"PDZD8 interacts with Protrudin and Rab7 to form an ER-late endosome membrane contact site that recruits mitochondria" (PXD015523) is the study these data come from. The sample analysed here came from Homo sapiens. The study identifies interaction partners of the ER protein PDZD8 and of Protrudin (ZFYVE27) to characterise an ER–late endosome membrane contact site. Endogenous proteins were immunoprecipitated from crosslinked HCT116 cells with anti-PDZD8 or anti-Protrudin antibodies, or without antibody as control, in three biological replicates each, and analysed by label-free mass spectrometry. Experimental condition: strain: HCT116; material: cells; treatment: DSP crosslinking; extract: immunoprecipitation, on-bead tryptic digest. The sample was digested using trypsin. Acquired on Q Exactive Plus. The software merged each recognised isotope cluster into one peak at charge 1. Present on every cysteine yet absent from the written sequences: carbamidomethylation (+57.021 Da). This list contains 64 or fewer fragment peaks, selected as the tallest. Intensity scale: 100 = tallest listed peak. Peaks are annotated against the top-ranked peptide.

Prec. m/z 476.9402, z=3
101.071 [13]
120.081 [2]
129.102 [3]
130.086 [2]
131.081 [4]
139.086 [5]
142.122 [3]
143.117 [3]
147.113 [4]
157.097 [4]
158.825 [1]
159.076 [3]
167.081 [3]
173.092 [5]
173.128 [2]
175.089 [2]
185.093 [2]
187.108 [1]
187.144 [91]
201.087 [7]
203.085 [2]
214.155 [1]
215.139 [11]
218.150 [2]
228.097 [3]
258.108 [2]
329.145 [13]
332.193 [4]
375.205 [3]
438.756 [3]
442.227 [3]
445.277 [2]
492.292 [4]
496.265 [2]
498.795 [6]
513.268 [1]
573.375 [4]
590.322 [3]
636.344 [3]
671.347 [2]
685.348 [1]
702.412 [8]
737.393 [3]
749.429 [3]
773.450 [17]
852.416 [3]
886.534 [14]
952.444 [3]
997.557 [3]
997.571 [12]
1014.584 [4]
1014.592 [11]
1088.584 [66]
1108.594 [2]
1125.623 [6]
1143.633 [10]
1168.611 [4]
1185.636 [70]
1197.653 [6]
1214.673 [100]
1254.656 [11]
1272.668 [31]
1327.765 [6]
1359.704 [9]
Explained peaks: y11 = 1214.673 | a2 = 187.144 | y7 = 773.450 | y8 = 886.534 | immonium Q = 101.071 | internal AEQ = 329.145 | y9-NH3 = 997.571 | b2 = 215.139 | y9 = 1014.592 | y10 = 1143.633 | y6 = 702.412 | internal AE = 201.087 | y11-NH3 = 1197.653 | y10-H2O = 1125.623 | y9-H2O²⁺ = 498.795 | y12 = 1327.765 | internal AE-CO = 173.092 | y5 = 573.375 | y3 = 332.193 | y1 = 147.113 | y1-H2O = 129.102 | internal IAEQ = 442.227 | y4 = 445.277 | y2 = 218.150 | y1-NH3 = 130.086 | internal EQ = 258.108
Suggested sequence: TIAEQLAEKINAK, 99%
Modified residues: none; Chemical formula: C62H109N17O21; Calculated monoisotopic mass: 1427.7984 Da; Precursor error: +0.3 ppm; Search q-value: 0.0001; Measured neutral mass: 1427.799 Da; Order not shown by the fragments: none